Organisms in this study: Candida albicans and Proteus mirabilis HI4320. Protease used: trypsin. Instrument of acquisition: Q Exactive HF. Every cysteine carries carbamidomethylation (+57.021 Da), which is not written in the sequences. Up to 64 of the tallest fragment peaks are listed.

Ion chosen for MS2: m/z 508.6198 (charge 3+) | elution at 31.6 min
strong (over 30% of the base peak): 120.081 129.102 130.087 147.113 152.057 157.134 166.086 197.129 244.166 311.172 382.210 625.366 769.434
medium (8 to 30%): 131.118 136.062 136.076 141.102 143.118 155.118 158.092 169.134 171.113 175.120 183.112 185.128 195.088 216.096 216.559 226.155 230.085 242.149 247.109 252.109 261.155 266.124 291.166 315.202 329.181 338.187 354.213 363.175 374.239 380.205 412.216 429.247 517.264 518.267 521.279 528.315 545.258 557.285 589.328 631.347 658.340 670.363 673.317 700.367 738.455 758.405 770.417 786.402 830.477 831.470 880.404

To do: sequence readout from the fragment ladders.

The neutral mass of the precursor (m/z 508.6198, 3+) is 1522.838 Da.

Stepping through the y ions from the C-terminus, beginning from water plus a proton (19.018):
y1 147.113: +128.095 = K
y2 244.166: +97.053 = P
y3 315.202: +71.036 = A
y4 429.247: +114.045 = N
y5 528.315: +99.068 = V
y6 625.366: +97.051 = P
y7 738.455: +113.089 = L/I
From the final y ion to the whole peptide (MH+): 785.39 = a gap, left open

b ladder as read from the N-terminus, with a proton (1.007) as the base:
b2 171.113: +170.106 = a gap consistent with A + V, or G + L/I
b? 521.279: +350.166 = a gap, left open
b? 658.340: +137.061 = H
b? 786.402: +128.062 = Q

Reading, N- to C-terminus: [gap 170.106][gap 350.166]HQLPVNAPK (unresolved stretches are given as masses). Any L could be I.

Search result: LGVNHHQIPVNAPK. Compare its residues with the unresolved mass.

LG weighs 170.106, for the gap of 170.106.
VNH weighs 350.170, for the gap of 350.166.
Peptide mass: 1522.837 Da (calculated).

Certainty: confident
Annotated peaks: 129.102 is y1-H2O, 130.087 is y1-NH3, 143.118 is a2, 147.113 is y1, 171.113 is b2, 226.155 is y2-H2O, 244.166 is y2, 311.172 is int PVN, 315.202 is y3, 382.210 is int PVNA, 412.216 is y4-NH3, 429.247 is y4, 521.279 is b5, 528.315 is y5, 625.366 is y6, 658.340 is b6, 738.455 is y7, 758.405 is a7, 786.402 is b7